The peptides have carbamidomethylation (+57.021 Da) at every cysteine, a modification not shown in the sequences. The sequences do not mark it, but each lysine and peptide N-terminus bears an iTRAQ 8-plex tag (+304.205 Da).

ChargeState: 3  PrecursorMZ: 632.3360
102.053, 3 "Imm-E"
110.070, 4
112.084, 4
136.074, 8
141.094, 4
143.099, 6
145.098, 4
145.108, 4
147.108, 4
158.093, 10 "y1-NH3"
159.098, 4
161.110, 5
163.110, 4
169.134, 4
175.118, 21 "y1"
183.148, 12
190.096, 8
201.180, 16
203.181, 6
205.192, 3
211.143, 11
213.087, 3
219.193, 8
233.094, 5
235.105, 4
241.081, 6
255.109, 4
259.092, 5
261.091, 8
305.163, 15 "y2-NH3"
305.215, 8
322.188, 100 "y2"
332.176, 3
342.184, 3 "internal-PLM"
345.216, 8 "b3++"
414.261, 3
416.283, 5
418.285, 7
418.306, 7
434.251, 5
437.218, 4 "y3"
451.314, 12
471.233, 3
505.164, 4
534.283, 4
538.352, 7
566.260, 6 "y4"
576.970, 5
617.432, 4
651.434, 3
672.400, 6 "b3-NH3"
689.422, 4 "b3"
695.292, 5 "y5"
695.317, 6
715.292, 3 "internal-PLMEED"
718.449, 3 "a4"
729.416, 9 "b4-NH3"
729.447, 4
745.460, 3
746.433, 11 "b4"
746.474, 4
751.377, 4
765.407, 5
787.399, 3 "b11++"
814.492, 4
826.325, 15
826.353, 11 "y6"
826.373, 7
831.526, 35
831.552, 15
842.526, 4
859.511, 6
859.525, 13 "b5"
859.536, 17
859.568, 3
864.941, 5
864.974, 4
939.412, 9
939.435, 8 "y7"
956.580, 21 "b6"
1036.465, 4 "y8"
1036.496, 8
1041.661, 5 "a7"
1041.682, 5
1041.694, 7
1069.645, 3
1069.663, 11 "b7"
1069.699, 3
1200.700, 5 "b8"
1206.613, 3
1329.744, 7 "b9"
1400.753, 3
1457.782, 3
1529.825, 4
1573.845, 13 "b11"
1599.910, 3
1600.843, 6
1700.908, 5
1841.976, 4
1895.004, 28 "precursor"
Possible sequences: {"LRDGLPLMEEDFR": "99%"}
Modified residues: only the fixed ones; Monoisotopic mass: 1893.9925 Da; Precursor error: -3.4 ppm; Matched intensity: 44%; Backbone bonds with an ion: 10 of 12; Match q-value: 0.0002; Measured neutral mass: 1893.986 Da; Residues the ladder does not order: L1-D3

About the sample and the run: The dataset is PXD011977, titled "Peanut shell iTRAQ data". Organism: Arachis hypogaea. Recorded for this sample: run type: fraction series; material: shell; extract: high-pH reversed-phase peptide fraction; itraq channels: mixed treatment conditions. Digested with trypsin. The instrument used was TripleTOF 5600.